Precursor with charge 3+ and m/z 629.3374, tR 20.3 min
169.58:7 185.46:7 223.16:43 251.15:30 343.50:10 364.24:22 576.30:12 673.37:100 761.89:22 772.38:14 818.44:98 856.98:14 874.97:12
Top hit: HIILHNNENKPVTNSR
Probability correct: 90%
Modifications: none
Formula: C80H132N28O25
Theoretical neutral mass: 1884.9918 Da
Error: -0.8 ppm
Bond coverage: 4 of 15
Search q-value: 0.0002
Measured neutral mass: 1884.990 Da
Order not fixed by the main ion series: L4-K10, P11-R16
Peak assignments:
ion	m/z
a2	223.16
b2	251.15
b3	364.24
y6	673.37
y13^2	761.89
y14^2	818.44
y15^2	874.97

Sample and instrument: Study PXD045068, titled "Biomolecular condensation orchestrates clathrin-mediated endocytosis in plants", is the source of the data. The sample was prepared from Arabidopsis thaliana. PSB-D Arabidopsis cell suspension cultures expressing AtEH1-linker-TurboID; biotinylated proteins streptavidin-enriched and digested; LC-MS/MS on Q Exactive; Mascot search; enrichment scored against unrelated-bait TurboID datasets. Experimental condition: strain: PSB-D; material: cell suspension culture. Proteins were cut into peptides with trypsin. The mass spectrometer was Q Exactive.